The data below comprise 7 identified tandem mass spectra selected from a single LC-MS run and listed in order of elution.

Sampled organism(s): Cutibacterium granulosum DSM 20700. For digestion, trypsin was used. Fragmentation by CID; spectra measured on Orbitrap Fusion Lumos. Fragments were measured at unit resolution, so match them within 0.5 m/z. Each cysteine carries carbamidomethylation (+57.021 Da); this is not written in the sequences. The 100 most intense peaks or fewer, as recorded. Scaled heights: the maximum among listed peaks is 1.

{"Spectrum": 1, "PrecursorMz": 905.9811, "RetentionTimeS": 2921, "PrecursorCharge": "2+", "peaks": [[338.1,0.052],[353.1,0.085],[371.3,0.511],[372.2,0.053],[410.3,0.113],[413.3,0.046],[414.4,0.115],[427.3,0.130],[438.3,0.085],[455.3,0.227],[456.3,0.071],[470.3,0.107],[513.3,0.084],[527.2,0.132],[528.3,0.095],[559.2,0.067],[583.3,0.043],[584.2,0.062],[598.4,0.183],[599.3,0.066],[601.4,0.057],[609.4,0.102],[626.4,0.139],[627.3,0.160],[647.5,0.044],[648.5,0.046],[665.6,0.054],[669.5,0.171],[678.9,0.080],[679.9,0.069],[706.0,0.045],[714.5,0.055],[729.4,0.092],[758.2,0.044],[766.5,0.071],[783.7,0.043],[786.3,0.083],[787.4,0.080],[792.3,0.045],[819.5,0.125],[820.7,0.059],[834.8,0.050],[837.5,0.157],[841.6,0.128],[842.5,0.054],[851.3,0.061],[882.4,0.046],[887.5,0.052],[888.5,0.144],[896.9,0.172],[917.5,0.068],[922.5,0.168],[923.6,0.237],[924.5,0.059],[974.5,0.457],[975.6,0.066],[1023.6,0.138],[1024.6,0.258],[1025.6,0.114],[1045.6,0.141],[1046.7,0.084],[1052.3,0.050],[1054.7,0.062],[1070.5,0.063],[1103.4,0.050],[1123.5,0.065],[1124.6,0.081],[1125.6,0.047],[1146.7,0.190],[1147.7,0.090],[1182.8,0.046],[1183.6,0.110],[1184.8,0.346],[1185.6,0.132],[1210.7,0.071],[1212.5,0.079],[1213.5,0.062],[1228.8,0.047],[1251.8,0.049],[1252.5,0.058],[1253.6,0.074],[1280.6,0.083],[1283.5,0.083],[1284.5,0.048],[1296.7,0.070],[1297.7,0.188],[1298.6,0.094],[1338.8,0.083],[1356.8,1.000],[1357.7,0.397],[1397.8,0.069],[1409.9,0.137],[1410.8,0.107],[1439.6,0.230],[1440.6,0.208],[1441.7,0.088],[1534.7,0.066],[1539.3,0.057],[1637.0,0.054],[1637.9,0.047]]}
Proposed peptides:
1. GVNLAPITAGGMQQAQVR: near certain
Share of listed intensity explained: 37%; Precursor neutral mass: 1809.948 Da
Fragment ions:
| m/z | ion |
|---|---|
| 427.3 | a5 |
| 438.3 | b5-NH3 |
| 455.3 | b5 |
| 601.4 | y5 |
| 647.5 | b7-H2O |
| 648.5 | b7-NH3 |
| 665.6 | b7 |
| 678.9 | y13++ |
| 714.5 | y14++ |
| 729.4 | y6 |
| 766.5 | b8 |
| 837.5 | b9 |
| 917.5 | y8 |
| 923.6 | a11 |
| 974.5 | y9 |
| 975.6 | y9 isotope |
| 1045.6 | y10 |
| 1046.7 | y10 isotope |
| 1054.7 | a12 |
| 1146.7 | y11 |
| 1147.7 | y11 isotope |
| 1182.8 | a13 |
| 1210.7 | b13 |
| 1338.8 | b14 |
| 1356.8 | y13 |
| 1357.7 | y13 isotope |
| 1409.9 | b15 or y14-H2O |

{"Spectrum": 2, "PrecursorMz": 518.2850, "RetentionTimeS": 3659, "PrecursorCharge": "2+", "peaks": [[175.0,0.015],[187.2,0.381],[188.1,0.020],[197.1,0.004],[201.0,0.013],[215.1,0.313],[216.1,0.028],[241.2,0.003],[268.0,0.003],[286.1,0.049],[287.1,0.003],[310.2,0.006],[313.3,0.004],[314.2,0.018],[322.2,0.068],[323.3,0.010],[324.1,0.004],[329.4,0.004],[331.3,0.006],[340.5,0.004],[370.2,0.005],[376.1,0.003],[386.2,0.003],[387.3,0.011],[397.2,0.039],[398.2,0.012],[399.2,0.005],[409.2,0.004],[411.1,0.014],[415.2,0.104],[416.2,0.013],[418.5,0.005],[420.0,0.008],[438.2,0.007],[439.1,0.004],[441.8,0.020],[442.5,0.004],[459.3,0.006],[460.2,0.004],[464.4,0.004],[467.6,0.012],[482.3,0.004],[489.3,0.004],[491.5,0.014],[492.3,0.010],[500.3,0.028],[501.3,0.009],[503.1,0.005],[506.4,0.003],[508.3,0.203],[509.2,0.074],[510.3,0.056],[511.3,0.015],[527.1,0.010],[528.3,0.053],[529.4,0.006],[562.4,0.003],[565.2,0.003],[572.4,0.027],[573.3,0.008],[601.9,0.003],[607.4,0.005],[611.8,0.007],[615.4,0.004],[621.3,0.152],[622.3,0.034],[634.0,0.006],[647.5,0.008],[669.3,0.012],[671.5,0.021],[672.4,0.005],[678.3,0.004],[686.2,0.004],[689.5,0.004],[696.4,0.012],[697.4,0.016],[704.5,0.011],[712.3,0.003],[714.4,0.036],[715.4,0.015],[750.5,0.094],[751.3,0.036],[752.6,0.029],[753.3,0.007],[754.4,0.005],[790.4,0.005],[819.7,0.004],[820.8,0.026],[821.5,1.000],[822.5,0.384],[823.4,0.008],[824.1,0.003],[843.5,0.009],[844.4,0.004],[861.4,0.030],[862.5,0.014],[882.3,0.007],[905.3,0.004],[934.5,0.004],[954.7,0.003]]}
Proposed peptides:
1. TIAEIWFR: near certain
Share of listed intensity explained: 80%; Protein's organism: Cutibacterium granulosum; Precursor neutral mass: 1034.555 Da
Fragment ions:
| m/z | ion |
|---|---|
| 187.2 | a2 |
| 215.1 | b2 |
| 286.1 | b3 |
| 322.2 | y2 |
| 397.2 | b4-H2O |
| 398.2 | b4-H2O isotope |
| 415.2 | b4 |
| 416.2 | b4 isotope |
| 500.3 | a5 |
| 508.3 | y3 |
| 528.3 | b5 |
| 529.4 | b5 isotope |
| 621.3 | y4 |
| 622.3 | y4 isotope |
| 714.4 | b6 |
| 715.4 | b6 isotope |
| 750.5 | y5 |
| 751.3 | y5 isotope |
| 821.5 | y6 |
| 822.5 | y6 isotope |
| 861.4 | b7 |
| 862.5 | b7 isotope |

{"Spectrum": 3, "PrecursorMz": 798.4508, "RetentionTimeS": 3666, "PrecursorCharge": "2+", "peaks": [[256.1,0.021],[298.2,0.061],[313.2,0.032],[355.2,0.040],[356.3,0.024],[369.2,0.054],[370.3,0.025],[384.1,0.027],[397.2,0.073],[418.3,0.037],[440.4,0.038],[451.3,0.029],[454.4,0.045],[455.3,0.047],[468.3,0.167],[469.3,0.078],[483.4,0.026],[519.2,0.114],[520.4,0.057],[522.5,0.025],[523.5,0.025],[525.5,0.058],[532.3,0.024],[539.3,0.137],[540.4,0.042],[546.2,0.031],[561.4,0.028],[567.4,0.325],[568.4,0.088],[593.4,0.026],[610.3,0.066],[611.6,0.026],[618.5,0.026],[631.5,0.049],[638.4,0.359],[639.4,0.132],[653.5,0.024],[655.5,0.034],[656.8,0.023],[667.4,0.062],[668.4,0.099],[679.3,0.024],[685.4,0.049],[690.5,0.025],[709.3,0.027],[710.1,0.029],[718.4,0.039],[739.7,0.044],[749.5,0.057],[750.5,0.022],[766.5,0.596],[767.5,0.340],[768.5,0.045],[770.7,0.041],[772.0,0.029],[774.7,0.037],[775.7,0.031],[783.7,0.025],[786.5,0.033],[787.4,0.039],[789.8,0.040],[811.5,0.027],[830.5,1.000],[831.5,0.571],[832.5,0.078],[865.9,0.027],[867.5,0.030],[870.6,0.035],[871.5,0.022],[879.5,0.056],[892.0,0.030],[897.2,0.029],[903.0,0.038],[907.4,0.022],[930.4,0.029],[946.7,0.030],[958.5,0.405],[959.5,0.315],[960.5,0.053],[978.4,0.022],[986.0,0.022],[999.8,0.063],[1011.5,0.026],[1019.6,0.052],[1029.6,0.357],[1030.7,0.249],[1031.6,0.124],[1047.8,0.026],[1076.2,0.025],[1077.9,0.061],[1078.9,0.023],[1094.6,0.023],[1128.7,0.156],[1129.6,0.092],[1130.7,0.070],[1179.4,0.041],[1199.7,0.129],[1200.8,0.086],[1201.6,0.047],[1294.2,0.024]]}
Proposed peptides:
1. LLAVAVAQPDVTGWR: near certain
Share of listed intensity explained: 65%; Protein's organism: Cutibacterium granulosum; Precursor neutral mass: 1594.887 Da
Fragment ions:
| m/z | ion |
|---|---|
| 298.2 | b3 |
| 397.2 | b4 |
| 418.3 | y3 |
| 440.4 | a5 |
| 468.3 | b5 |
| 519.2 | y4 |
| 567.4 | b6 |
| 568.4 | b6 isotope |
| 618.5 | y5 |
| 638.4 | b7 |
| 639.4 | b7 isotope |
| 766.5 | b8 |
| 767.5 | b8 isotope |
| 830.5 | y7 |
| 831.5 | y7 isotope |
| 958.5 | y8 |
| 959.5 | y8 isotope |
| 1011.5 | y9-H2O |
| 1029.6 | y9 |
| 1030.7 | y9 isotope |
| 1128.7 | y10 |
| 1129.6 | y10 isotope |
| 1199.7 | y11 |
| 1200.8 | y11 isotope |

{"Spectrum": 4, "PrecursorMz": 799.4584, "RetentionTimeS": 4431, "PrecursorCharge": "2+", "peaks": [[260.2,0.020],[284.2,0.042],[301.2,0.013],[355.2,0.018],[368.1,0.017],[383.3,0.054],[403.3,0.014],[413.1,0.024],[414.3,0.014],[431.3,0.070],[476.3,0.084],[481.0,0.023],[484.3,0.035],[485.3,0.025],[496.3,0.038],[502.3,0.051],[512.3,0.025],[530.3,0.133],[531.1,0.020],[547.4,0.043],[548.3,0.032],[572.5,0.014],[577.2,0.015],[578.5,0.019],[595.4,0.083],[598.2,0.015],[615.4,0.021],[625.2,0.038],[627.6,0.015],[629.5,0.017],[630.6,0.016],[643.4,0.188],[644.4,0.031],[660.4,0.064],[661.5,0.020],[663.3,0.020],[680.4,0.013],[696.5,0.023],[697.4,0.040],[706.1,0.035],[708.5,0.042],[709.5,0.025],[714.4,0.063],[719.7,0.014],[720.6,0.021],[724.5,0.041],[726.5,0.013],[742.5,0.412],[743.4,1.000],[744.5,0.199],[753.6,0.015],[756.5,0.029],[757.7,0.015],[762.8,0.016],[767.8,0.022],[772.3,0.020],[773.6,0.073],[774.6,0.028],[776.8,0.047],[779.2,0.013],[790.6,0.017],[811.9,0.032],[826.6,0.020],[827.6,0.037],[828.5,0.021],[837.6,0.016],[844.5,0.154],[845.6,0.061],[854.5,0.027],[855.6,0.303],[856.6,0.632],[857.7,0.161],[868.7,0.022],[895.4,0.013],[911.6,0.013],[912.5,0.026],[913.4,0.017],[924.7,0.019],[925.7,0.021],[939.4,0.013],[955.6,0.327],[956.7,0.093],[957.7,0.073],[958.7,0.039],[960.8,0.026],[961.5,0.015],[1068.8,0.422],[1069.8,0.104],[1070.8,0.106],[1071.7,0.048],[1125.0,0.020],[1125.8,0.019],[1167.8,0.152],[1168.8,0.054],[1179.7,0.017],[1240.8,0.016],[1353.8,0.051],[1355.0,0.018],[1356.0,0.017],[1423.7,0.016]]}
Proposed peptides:
1. FPGEVLVIPAGVLMR: near certain
Share of listed intensity explained: 68%; Protein's organism: Cutibacterium granulosum; Precursor neutral mass: 1596.902 Da
Fragment ions:
| m/z | ion |
|---|---|
| 284.2 | b3-H2O |
| 413.1 | b4-H2O |
| 431.3 | b4 |
| 502.3 | a5 |
| 512.3 | b5-H2O |
| 530.3 | b5 |
| 531.1 | b5 isotope |
| 615.4 | a6 |
| 643.4 | b6 |
| 644.4 | b6 isotope |
| 724.5 | b7-H2O |
| 742.5 | b7 |
| 743.4 | y7 |
| 744.5 | y7 isotope |
| 827.6 | a8 |
| 855.6 | b8 |
| 856.6 | y8 |
| 857.7 | y8 isotope |
| 955.6 | y9 |
| 956.7 | y9 isotope |
| 1068.8 | y10 |
| 1069.8 | y10 isotope |
| 1167.8 | y11 |
| 1168.8 | y11 isotope |
| 1179.7 | b12 |
| 1353.8 | y13 |
| 1355.0 | y13 isotope |

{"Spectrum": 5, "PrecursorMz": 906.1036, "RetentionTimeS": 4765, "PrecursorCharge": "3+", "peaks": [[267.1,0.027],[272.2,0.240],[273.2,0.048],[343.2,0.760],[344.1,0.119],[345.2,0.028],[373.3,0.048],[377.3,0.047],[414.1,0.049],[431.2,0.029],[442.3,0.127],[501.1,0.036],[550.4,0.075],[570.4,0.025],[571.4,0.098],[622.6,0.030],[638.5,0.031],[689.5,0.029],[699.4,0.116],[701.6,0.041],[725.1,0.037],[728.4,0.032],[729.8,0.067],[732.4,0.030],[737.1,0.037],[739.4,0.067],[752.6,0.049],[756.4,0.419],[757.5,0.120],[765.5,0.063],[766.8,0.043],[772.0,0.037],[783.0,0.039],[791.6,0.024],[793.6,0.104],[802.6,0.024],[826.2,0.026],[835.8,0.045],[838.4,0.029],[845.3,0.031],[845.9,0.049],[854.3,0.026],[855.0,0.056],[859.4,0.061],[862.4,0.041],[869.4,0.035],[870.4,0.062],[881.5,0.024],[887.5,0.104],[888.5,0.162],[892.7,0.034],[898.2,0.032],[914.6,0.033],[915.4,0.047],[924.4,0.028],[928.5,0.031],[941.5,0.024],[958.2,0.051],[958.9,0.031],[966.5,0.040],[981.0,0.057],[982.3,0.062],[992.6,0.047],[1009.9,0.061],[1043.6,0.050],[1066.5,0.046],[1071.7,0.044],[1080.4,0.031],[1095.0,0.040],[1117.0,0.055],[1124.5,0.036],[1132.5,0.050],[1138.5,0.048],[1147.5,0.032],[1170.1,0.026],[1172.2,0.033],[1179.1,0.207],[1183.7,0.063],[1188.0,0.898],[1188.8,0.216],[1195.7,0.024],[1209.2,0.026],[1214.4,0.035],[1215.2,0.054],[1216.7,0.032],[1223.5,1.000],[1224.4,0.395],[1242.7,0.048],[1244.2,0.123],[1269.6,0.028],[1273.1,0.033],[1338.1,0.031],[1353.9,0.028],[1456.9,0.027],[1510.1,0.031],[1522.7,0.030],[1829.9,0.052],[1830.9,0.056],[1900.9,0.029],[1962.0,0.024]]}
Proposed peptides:
1. ITVDDVVEAEHTFEMLMGQEVAPR: very likely
Share of listed intensity explained: 51%; Precursor neutral mass: 2715.289 Da
Fragment ions:
| m/z | ion |
|---|---|
| 272.2 | y2 |
| 343.2 | y3 |
| 442.3 | y4 |
| 571.4 | y5 |
| 699.4 | y6 |
| 739.4 | y7-NH3 |
| 756.4 | y7 |
| 757.5 | y7 isotope |
| 793.6 | b14++ |
| 869.4 | y8-H2O |
| 870.4 | y8-NH3 |
| 887.5 | y8 |
| 915.4 | b16++ |
| 981.0 | b17++ |
| 1188.0 | b21++ |
| 1223.5 | b22++ |
| 1829.9 | b16 |
| 1830.9 | b16 isotope |

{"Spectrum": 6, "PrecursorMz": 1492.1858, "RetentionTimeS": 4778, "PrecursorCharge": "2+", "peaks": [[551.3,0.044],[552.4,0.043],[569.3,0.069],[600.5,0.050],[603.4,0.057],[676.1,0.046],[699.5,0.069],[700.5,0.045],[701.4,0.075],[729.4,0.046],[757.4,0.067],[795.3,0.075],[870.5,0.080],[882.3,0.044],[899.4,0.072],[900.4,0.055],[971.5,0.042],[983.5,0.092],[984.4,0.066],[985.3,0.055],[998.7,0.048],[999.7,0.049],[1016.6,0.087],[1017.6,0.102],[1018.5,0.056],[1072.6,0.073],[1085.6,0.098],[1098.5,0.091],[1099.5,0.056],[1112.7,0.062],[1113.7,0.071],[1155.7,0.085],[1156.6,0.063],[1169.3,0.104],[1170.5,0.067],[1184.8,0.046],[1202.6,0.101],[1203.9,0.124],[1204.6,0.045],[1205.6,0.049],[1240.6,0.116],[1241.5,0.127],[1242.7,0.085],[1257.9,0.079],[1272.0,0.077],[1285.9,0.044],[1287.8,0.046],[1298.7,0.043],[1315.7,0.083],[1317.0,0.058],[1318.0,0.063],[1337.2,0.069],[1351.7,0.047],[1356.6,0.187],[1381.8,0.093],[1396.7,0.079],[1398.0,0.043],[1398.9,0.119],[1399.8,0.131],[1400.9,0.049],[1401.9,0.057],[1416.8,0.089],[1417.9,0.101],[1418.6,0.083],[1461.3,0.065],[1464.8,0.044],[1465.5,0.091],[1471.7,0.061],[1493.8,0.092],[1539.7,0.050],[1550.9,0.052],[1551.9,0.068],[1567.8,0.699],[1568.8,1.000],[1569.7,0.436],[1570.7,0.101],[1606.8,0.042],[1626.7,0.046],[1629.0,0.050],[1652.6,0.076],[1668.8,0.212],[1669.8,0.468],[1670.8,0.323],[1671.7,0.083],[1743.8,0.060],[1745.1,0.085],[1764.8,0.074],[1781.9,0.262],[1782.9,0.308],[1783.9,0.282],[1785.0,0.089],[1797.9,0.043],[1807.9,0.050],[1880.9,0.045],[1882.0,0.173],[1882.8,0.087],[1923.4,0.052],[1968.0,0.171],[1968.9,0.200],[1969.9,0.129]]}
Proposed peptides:
1. WQGVDLGFLSVLTPDDAADTSEDADMSK: near certain
Share of listed intensity explained: 34%; Protein's organism: Cutibacterium granulosum; Precursor neutral mass: 2982.357 Da
Fragment ions:
| m/z | ion |
|---|---|
| 551.3 | y5 |
| 569.3 | b5-NH3 |
| 699.5 | b6 |
| 983.5 | y9 |
| 984.4 | y9 isotope |
| 998.7 | b9-H2O |
| 999.7 | b9-NH3 |
| 1016.6 | b9 |
| 1085.6 | b10-H2O |
| 1098.5 | y10 |
| 1099.5 | y10 isotope |
| 1184.8 | b11-H2O |
| 1202.6 | b11 |
| 1240.6 | y12 |
| 1287.8 | a12 |
| 1298.7 | b12-NH3 |
| 1315.7 | b12 |
| 1398.9 | b13-H2O |
| 1399.8 | b13-NH3 |
| 1400.9 | b13-NH3 isotope |
| 1416.8 | b13 |
| 1567.8 | y15 |
| 1629.0 | b15 |
| 1668.8 | y16 |
| 1764.8 | y17-NH3 |
| 1781.9 | y17 |
| 1782.9 | y17 isotope |
| 1797.9 | b17-NH3 |
| 1880.9 | y18 |
| 1968.0 | y19 |
| 1968.9 | y19 isotope |

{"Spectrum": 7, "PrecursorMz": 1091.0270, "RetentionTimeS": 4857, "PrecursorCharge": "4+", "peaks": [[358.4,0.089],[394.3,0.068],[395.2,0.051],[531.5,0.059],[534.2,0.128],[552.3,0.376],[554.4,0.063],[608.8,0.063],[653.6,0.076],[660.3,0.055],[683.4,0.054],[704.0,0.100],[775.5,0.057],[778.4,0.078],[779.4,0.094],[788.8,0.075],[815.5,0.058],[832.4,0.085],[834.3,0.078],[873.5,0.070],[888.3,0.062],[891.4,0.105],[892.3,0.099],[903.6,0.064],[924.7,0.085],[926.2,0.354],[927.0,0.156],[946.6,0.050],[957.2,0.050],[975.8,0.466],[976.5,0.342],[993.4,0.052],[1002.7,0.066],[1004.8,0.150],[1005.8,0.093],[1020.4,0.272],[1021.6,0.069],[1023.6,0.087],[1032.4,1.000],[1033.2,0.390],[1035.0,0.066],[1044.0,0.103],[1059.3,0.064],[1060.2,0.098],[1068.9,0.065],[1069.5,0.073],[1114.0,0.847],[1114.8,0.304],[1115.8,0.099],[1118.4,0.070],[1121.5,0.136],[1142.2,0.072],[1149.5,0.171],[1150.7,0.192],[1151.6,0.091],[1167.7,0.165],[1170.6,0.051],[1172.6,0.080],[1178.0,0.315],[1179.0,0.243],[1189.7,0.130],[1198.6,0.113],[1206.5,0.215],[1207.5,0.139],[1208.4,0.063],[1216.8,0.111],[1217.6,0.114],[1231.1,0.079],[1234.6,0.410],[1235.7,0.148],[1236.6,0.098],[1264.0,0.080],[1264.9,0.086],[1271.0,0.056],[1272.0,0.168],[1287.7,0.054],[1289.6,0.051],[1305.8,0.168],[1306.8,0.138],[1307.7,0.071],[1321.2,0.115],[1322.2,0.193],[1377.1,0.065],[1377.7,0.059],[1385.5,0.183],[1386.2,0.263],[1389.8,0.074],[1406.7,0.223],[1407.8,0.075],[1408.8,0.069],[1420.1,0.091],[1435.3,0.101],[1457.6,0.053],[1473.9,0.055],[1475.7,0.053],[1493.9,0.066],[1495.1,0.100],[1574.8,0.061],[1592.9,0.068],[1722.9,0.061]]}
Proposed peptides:
1. MFDSAPEIETLATSVEDNGGAYIVPAFSGLFAPYWRPDAR: very likely
Share of listed intensity explained: 33%; Precursor neutral mass: 4360.079 Da
Fragment ions:
| m/z | ion |
|---|---|
| 394.3 | b3 |
| 534.2 | b5-H2O |
| 552.3 | b5 |
| 704.0 | b13++ |
| 778.4 | b7 |
| 873.5 | b8-H2O |
| 891.4 | b8 |
| 926.2 | y16++ |
| 946.6 | y7-NH3 |
| 975.8 | y17++ |
| 1020.4 | b9 |
| 1021.6 | b9 isotope |
| 1121.5 | b10 |
| 1149.5 | y20++ |
| 1178.0 | y21++ |
| 1206.5 | b23++ or y22++ |
| 1234.6 | b11 |
| 1235.7 | b11 isotope |
| 1287.7 | b12-H2O |
| 1305.8 | b12 |
| 1306.8 | b12 isotope |
| 1385.5 | y25++ |
| 1406.7 | b13 |
| 1407.8 | b13 isotope |
| 1475.7 | b14-H2O |
| 1574.8 | b15-H2O |
| 1592.9 | b15 |